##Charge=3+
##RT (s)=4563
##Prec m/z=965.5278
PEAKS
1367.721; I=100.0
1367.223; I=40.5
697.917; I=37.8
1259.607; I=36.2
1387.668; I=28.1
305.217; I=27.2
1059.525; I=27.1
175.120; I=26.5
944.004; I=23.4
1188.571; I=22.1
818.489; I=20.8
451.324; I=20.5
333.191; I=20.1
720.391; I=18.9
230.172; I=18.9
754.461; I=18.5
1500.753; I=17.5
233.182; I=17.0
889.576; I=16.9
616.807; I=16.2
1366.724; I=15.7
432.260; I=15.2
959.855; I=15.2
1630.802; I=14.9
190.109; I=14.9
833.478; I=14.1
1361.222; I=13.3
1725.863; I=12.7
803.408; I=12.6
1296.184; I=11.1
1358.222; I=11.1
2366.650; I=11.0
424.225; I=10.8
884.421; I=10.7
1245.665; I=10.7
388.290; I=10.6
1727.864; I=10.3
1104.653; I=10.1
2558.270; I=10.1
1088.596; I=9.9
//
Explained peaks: 175.120 (y1) | 333.191 (y3) | 432.260 (y4) | 803.408 (y7) | 1059.525 (y9) | 1188.571 (y10) | 1259.607 (y11) | 1387.668 (y12) | 1500.753 (y13) | 720.391 (b4) | 833.478 (b5) | 697.917 (b7^2+) | 754.461 (b8^2+) | 818.489 (b9^2+) | 959.855 (precursor-NH3^3+) | 305.217 (intact tag)
Peptide call: [TMTpro]-TQGELK[TMTpro]ELQAEQQNQEVTGR
How sure: secure, 99%
Modified residues: a TMTpro tag on the N-terminus and a TMTpro tag on K6; Theoretical neutral mass: 2893.5391 Da; Explained intensity: 45%; From protein: Cingulin (Cgn, P59242); Location: 625-644; Precursor neutral mass: 2893.562 Da

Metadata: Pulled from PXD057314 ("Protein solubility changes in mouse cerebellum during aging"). Species sampled: Mus musculus. Proteolytic enzyme: trypsin. The mass spectrometer used was Orbitrap Exploris 480, with HCD as the fragmentation method.